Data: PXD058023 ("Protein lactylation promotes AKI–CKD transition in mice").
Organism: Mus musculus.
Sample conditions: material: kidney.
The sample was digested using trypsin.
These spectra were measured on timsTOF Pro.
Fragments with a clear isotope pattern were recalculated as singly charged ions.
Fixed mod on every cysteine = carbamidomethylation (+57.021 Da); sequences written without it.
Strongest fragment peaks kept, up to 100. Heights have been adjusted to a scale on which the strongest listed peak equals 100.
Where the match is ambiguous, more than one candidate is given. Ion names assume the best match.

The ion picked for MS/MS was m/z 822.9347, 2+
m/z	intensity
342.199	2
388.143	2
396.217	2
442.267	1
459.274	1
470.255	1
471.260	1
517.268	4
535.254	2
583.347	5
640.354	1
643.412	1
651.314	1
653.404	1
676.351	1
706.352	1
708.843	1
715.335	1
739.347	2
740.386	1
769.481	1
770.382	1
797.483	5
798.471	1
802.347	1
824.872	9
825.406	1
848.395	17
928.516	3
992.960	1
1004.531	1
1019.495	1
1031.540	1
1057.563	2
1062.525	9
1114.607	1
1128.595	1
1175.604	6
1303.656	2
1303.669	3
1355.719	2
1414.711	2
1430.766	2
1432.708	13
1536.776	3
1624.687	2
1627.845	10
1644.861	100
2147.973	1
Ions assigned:
- 517.268: y4
- 848.395: y7 +MEA
- 1062.525: y8 +K[hydroxyisobutyryl]
- 1175.604: y9 +L
- 1303.669: y10 +Q
- 1432.708: y11 +E
- 342.199: b3 +LVE
- 470.255: b4 +Q
- 583.347: b5 +L
- 797.483: b6 +K[hydroxyisobutyryl]
- 928.516: b7 +M
- 1057.563: b8 +E
- 1128.595: b9 +A
- 1355.719: b11 +NI
- 1414.711: y11-H2O
- 442.267: a4
- 769.481: a6
- 1644.861: p
Proposed peptides:
  LVEQLK[hydroxyisobutyryl]MEANIDR - 0.90
Precursor error: -0.2 ppm
Share of listed intensity explained: 75%
Bonds covered: 9 of 12
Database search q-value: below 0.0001
From protein: Guanine nucleotide-binding protein G(I)/G(S)/G(O) subunit gamma-2 (Gng2, P63213)
Protein positions: 15-27
Organism: Mus musculus
Precursor neutral mass: 1643.855 Da
Order not fixed by the main ion series: L1-V2, N10-I11, D12-R13